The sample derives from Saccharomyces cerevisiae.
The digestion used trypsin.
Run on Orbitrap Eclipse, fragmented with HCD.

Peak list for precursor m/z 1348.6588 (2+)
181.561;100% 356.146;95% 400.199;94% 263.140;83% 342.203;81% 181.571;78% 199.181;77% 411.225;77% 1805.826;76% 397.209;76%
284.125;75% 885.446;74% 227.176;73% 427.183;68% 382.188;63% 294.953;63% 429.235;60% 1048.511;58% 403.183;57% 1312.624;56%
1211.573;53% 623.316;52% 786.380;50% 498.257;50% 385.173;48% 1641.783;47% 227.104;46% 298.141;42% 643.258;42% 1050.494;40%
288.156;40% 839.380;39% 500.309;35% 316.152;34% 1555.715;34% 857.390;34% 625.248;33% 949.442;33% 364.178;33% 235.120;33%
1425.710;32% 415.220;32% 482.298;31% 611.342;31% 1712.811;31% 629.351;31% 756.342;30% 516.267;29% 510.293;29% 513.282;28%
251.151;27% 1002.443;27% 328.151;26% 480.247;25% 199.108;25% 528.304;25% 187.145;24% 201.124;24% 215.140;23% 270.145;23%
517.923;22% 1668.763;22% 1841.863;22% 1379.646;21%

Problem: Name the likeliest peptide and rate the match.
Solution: LLDSVTPEEASELTYYGSEVIHPF - 99%

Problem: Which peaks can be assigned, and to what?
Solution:
mz,ion
263.140,y2
400.199,y3
513.282,y4
885.446,y8
1048.511,y9
1211.573,y10
1312.624,y11
1425.710,y12
1641.783,y14
1712.811,y15
1841.863,y16
227.176,b2
342.203,b3
429.235,b4
528.304,b5
629.351,b6
382.188,y3-H2O
411.225,b4-H2O
510.293,b5-H2O
611.342,b6-H2O
199.181,a2
500.309,a5
270.145,internal SVT-H2O
288.156,internal SVT
298.141,internal LDS-H2O
316.152,internal LDS
328.151,internal TPE
356.146,internal PEE
403.183,internal DSVT
415.220,internal LDSV
427.183,internal PEEA
643.258,internal PEEASE

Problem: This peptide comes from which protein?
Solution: Aspartokinase (HOM3, P10869), residues 271 to 294.

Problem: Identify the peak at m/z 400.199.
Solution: m/z 400.199 represents y3, namely the last 3 residues (HPF), charge 1+.

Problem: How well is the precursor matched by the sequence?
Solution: Referenced to the computed m/z of 1348.6525, the error is +4.7 ppm.